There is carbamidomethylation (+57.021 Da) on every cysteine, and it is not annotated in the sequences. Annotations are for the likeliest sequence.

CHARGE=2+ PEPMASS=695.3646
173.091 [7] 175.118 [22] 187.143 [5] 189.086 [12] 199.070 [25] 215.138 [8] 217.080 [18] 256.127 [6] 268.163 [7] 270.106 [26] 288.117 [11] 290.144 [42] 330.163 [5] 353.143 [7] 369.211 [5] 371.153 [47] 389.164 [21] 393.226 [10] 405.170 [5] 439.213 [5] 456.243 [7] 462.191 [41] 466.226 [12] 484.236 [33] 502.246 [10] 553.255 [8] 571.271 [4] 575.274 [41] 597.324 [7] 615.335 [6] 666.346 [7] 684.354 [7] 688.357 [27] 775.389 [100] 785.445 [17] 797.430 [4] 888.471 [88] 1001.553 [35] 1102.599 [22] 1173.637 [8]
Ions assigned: 175.12 [y1], 290.14 [y2], 405.17 [y3], 462.19 [y4], 575.27 [y5], 688.36 [y6], 775.39 [y7], 888.47 [y8], 1001.55 [y9], 1102.60 [y10], 1173.64 [y11], 217.08 [b2], 288.12 [b3], 389.16 [b4], 502.25 [b5], 615.34 [b6], 199.07 [b2-H2O], 270.11 [b3-H2O], 371.15 [b4-H2O], 484.24 [b5-H2O], 597.32 [b6-H2O], 684.35 [b7-H2O], 797.43 [b8-H2O], 189.09 [a2], 173.09 [TA internal], 187.14 [TL-CO internal], 215.14 [TL internal]
Call: DTATLLSILGDDR
P(correct): 99%
Modifications: none; Calculated monoisotopic mass: 1388.7147 Da; Mass error: -0.1 ppm; Intensity explained: 87%; Cleavages seen: 11 of 12; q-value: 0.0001; Taxon: Marchantia polymorpha; Measured neutral mass: 1388.715 Da; Stretches of unproven order: D1-T2

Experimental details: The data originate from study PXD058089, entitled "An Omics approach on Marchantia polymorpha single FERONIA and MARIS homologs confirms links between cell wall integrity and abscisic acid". Sample origin: Marchantia polymorpha. Sample conditions: run type: fraction series; material: thallus with rhizoids; pooled conditions: Tak-1, Tak-2, Mpfer-1, Mpmri-1; extract: strong cation exchange fractionation; fraction: SCX fraction 6. Proteins were digested with trypsin. Note that the data were acquired on Q Exactive Plus with HCD fragmentation.